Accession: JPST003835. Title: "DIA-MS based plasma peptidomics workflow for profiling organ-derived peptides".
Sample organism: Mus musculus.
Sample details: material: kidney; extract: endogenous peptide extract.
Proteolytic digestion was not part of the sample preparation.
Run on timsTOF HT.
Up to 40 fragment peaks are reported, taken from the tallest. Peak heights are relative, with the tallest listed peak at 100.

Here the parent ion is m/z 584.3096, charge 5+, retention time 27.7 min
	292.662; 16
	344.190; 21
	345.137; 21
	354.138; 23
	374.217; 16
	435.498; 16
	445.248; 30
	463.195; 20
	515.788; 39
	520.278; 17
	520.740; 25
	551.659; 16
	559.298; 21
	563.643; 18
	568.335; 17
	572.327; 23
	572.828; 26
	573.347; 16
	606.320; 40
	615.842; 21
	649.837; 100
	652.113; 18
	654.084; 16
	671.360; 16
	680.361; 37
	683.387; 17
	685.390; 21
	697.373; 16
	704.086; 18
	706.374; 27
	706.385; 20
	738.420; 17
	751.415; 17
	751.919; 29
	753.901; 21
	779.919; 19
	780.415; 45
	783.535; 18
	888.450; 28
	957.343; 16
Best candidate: RIHKPDPWLSEFLSQYRETHHIK
Estimated confidence: probable
PTMs: none; Precursor error: -1.1 ppm; Cleavages seen: 8 of 22; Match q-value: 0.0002
Fragment ions:
- 606.320: y9^2+
- 649.837: y10^2+
- 706.374: y11^2+
- 779.919: y12^2+
- 520.278: y12^3+
- 374.217: b6^2+
- 515.788: b8^2+
- 344.190: b8^3+
- 572.327: b9^2+
- 615.842: b10^2+
- 680.361: b11^2+
- 753.901: b12^2+
- 697.373: y11-H2O^2+
- 671.360: b11-H2O^2+
- 572.828: b9^2+ isotope